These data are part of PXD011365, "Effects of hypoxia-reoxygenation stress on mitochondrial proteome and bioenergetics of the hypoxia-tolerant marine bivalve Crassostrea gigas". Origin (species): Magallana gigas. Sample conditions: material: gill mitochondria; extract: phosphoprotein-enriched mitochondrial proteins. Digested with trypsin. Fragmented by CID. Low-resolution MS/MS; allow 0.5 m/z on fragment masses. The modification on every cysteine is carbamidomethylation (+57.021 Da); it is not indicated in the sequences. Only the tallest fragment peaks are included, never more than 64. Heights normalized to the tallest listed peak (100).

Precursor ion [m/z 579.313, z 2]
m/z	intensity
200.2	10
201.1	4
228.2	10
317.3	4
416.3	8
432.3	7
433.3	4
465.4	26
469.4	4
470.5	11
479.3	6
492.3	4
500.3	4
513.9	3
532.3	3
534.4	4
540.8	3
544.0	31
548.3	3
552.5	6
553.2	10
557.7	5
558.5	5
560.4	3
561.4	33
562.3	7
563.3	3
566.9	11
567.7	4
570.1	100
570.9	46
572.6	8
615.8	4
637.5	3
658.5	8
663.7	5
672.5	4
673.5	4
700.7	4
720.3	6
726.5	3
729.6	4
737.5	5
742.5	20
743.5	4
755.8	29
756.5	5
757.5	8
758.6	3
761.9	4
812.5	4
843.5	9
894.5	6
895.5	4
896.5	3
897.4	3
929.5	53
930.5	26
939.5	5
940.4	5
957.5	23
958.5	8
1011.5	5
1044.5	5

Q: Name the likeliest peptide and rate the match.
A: LSNTYFTLAK, confident, 99%

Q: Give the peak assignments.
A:
mz,ion
432.3,y4+
742.5,y6+ +YF
843.5,y7+ +T
957.5,y8+ +N
479.3,y8++
1044.5,y9+ +S
416.3,b4+
726.5,b6+ +YF
1011.5,b9+ +TLA
200.2,y2-H2O+
939.5,y8-H2O+
470.5,y8-H2O++
561.4,b5-H2O+ or y5-H2O+
570.1,p-H2O++
743.5,y6+ isotope
958.5,y8+ isotope

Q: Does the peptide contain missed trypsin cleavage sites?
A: There are none.

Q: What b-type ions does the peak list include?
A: b4, b6 and b9.

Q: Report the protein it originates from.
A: Uncharacterized protein (CGI_10026415, K1QXX6), residues 396 to 405 (not unique: other genes encoding it, 3).

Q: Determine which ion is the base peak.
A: m/z 570.1 is assigned as p-H2O++, that is, the whole peptide after loss of water.